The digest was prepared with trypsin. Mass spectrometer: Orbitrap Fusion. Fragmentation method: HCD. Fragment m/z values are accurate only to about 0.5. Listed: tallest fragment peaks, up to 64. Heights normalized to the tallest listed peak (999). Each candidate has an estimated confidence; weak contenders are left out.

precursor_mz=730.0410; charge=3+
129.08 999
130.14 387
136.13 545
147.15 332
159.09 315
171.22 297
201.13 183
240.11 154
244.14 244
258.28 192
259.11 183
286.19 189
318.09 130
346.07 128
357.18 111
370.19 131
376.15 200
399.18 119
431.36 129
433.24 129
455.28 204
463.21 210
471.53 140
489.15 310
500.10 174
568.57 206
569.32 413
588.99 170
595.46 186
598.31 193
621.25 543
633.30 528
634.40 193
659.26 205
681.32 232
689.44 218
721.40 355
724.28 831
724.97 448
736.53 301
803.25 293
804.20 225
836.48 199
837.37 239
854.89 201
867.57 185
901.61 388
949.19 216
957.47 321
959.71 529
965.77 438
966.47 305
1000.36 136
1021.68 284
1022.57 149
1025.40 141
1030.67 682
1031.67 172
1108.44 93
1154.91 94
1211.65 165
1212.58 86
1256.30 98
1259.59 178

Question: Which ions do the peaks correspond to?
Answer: [(147.15, "y1 +K"), (376.15, "y3 +TQ"), (463.21, "y4 +S"), (721.40, "y6 +EE"), (588.99, "y10++"), (837.37, "y15++"), (901.61, "y16++ +E"), (965.77, "y17++ +E"), (1030.67, "y18++ +E"), (957.47, "b17++"), (129.08, "y1-H2O"), (240.11, "b2-H2O"), (1021.68, "b18++ or y18-H2O++"), (724.28, "p-H2O+++")]

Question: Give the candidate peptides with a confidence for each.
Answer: KEEELQAALARVEEESTQK (very high)

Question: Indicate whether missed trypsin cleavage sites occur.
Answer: Missed sites: 2, after K1 and R11.

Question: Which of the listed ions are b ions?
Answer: b17.

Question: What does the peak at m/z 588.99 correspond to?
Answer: The peak at m/z 588.99 is y10++: the last 10 residues (ARVEEESTQK), charge 2+.

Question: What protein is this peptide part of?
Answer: Myosin-9 (myh9.S, A0A1L8GGP5), residues 1081 to 1099.